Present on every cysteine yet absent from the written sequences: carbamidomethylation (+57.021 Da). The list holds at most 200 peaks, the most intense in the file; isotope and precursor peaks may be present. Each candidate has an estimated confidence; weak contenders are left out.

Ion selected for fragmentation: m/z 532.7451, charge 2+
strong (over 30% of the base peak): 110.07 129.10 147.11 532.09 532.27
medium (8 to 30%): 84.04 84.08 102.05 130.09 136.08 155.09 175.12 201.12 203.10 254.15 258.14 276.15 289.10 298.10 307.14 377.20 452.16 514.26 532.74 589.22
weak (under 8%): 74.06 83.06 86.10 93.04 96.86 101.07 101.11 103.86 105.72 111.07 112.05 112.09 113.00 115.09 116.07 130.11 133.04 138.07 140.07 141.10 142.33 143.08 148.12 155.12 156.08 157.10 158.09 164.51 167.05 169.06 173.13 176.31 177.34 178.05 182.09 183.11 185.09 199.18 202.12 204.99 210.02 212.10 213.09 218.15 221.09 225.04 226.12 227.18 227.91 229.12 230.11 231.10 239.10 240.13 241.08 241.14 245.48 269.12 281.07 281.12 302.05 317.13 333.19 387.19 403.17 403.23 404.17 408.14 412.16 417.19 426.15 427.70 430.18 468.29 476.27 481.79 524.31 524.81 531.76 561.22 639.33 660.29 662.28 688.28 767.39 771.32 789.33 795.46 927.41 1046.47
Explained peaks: y1 +K = 147.11, y2 +E = 276.15, y3 +T = 377.20, y4 +V = 476.27, y5 +Y = 639.33, y6 +Q = 767.39, y7 +C = 927.41, b2 +HC = 298.10, b3 +Q = 426.15, b4 +Y = 589.22, b5 +V = 688.28, b6 +T = 789.33, y1-H2O = 129.10, y1-NH3 = 130.09, y2-H2O = 258.14, b3-H2O = 408.14, b6-H2O = 771.32, a4 = 561.22, a5 = 660.29, p++ = 532.74, internal VT-CO = 173.13, internal VT-H2O = 183.11, internal VT = 201.12, internal TE-CO = 203.10, internal TE-H2O = 213.09, internal TE = 231.10, internal CQ = 289.10, internal CQY = 452.16, immonium T = 74.06, immonium E-H2O = 84.04, immonium K-NH3 = 84.08, immonium Q = 101.07, immonium K = 101.11, immonium E = 102.05, immonium H = 110.07, immonium C(cam) = 133.04, immonium Y = 136.08, immonium H iso1 = 111.07, y1-H2O iso1 = 130.11, y1 iso1 = 148.12
Proposed peptide: HCQYVTEK
Confidence: 99%
Mods: only the fixed ones; Molecular formula: C45H69N13O15S; Error: -0.0 ppm; Matched intensity: 53%; Backbone bonds with an ion: 7 of 7; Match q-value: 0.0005; Species: Mus musculus; Stretches of unproven order: none

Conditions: Sample organism: Mus musculus. Experimental condition: strain: C57BL/6J; material: testis; time: 8 weeks of age; extract: calmodulin immunoprecipitation eluate. Proteins were proteolysed with trypsin. Instrument = Q Exactive HF. Note that fragments of known charge are reported as if singly charged.